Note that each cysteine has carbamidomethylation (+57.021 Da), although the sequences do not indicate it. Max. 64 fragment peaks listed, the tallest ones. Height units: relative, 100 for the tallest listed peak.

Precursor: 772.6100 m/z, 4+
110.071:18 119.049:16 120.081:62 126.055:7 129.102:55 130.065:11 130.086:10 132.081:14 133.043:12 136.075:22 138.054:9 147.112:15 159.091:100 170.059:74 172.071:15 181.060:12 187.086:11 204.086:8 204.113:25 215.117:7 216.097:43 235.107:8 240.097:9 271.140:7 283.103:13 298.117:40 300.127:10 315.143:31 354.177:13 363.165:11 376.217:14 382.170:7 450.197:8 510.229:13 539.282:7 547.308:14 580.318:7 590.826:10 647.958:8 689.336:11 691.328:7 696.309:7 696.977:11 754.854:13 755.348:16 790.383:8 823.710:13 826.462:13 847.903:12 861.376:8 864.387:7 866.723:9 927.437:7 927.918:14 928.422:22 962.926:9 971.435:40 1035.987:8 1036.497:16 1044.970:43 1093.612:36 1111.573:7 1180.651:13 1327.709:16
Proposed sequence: [+42.0106]-SRWQEGNVFSCSVMHEALHNHYTQK, 90%
Molecular formula: C133H195N41O41S2 | Calculated monoisotopic mass: 3086.3876 Da | Mass error: +7.6 ppm | Backbone bonds with an ion: 12 of 24 | Protein: Immunoglobulin heavy constant gamma 4 (IGHG4, P01861) | Position in protein: 295-319 | Species: Homo sapiens | Neutral mass: 3086.411 Da | Order not fixed by the main ion series: S1-V8, S12-V13, H15-E16, A17-L18, N20-H21, T23-Q24
Interpreted peaks: 110.071 Imm-H, 120.081 Imm-F, 129.102 y1-H2O+, 130.086 y1-NH3+, 133.043 Imm-C(cam), 136.075 Imm-Y, 147.112 y1+, 159.091 Imm-W, 271.140 int. GNV, 376.217 y3+, 539.282 y4+, 647.958 y16+++, 689.336 y11++, 696.977 y17+++, 754.854 y12++, 790.383 y6+, 847.903 y14++, 927.437 y7+, 927.918 y15++, 928.422 y15++ 13C, 962.926 y16-NH3++, 971.435 y16++, 1044.970 y17++, 1111.573 y9+

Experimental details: The sample was sourced from Homo sapiens. Conditions of this sample: material: urine; clinical group: healthy; extract: protein fraction (ultrafiltration retentate, digested); fraction: fraction 7-9; method: LC-MS/MS, Q Exactive. Fragmentation mode: HCD.